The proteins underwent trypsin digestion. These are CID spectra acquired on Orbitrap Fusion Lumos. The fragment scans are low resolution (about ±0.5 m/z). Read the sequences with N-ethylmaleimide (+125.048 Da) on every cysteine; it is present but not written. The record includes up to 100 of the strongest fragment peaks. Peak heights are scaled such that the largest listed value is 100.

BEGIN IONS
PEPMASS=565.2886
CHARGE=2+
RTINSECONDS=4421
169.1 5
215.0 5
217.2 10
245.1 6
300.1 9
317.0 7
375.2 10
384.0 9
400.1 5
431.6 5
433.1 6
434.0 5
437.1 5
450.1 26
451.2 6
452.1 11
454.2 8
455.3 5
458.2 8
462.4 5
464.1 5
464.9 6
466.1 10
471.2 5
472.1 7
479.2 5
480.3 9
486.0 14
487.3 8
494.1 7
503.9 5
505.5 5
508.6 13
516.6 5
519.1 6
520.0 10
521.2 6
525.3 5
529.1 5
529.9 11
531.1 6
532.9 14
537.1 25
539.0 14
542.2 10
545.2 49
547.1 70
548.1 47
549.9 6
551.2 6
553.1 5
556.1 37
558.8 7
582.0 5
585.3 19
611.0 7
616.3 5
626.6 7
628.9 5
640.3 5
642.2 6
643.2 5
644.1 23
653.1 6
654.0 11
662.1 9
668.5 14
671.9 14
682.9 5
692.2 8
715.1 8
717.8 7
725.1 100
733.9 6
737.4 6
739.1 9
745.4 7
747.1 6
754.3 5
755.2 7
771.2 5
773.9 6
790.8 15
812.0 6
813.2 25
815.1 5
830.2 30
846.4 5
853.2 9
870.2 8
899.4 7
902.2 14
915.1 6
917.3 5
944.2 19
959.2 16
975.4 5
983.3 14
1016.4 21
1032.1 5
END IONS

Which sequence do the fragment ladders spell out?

Precursor (2+) at m/z 565.2886: neutral mass 1128.563 Da.

Take water plus a proton (19.018) as the start and read the y series from the C-terminus:
y2 375.2: +356.2 = a gap, perhaps C(+125.05) + K/Q
y4 545.2: +170.0 = a gap, perhaps A + V, or G + L/I
y5 644.1: +98.9 = V
y6 830.2: +186.1 = W
y7 959.2: +129.0 = E
y8 1016.4: +57.2 = G
Whole peptide (MH+) minus the last y ion: 113.2 = L/I

We read the b series from the N-terminus, starting from a proton (1.007):
b? 300.1: +299.1 = a gap, perhaps A + C(+125.05), or L/I + W
b? 486.0: +185.9 = W
b? 585.3: +99.3 = V
b? 642.2: +56.9 = G
b? 755.2: +113.0 = L/I
b? 983.3: +228.1 = C(+125.05)
Last b ion to whole peptide (MH+, less water): 128.3 = K/Q

The matching peptide is LGEWVGLCK; 1128.564 Da is its calculated mass. The ladders do not distinguish L from I or K from Q.

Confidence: firm, 99%
Explained peaks: 300.1 -> b3, 375.2 -> y2, 480.3 -> y7 2+, 486.0 -> b4, 508.6 -> y8 2+, 545.2 -> y4, 556.1 -> prec-H2O 2+, 585.3 -> b5, 642.2 -> b6, 644.1 -> y5, 755.2 -> b7, 813.2 -> y6-NH3, 830.2 -> y6, 959.2 -> y7, 983.3 -> b8, 1016.4 -> y8